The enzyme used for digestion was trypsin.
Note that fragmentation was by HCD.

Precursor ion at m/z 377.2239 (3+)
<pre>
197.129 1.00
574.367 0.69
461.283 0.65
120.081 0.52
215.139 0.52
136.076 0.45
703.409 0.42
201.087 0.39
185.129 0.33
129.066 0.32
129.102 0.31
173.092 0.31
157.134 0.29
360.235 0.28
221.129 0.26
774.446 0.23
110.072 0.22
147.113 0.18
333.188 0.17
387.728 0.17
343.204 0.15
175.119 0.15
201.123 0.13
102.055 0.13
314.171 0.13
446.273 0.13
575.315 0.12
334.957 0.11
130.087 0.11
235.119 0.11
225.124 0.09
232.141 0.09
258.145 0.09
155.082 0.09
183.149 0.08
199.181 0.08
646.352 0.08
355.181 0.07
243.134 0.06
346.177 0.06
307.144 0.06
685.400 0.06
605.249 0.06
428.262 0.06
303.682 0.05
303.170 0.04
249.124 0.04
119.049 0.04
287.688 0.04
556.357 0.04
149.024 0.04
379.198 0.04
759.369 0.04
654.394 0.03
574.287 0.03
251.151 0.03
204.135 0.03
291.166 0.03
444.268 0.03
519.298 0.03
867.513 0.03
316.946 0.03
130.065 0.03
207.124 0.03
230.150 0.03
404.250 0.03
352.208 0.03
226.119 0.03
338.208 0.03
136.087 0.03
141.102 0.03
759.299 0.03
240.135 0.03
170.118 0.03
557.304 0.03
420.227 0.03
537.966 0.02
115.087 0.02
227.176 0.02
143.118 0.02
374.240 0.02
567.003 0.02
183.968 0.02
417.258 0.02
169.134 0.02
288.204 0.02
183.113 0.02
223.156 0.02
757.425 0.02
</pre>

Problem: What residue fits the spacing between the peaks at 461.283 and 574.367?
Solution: The peaks are 113.084 apart, matching leucine or isoleucine (L/I) with residue mass 113.084.

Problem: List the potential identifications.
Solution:
1. EILAELTGRK (0.99)

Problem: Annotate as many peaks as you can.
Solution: a1 at 102.055 | y1-18 at 129.102 | y1-17 at 130.087 | y1 at 147.113 | a2 at 215.139 | b2-18 at 225.124 | b2 at 243.134 | y5^2 at 287.688 | int. LAE at 314.171 | b3-18 at 338.208 | y6^2 at 352.208 | y3 at 360.235 | y7^2 at 387.728 | int. LTGR at 428.262 | y8^2 at 444.268 | y4 at 461.283 | y5-18 at 556.357 | y5 at 574.367 | y6-18 at 685.400 | y6 at 703.409 | y7-17 at 757.425 | y7 at 774.446

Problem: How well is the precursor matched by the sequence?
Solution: The mass error is -0.4 ppm, as the calculated m/z is 377.2240.

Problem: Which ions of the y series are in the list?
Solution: y1, y3, y4, y5, y6, y7 and y8.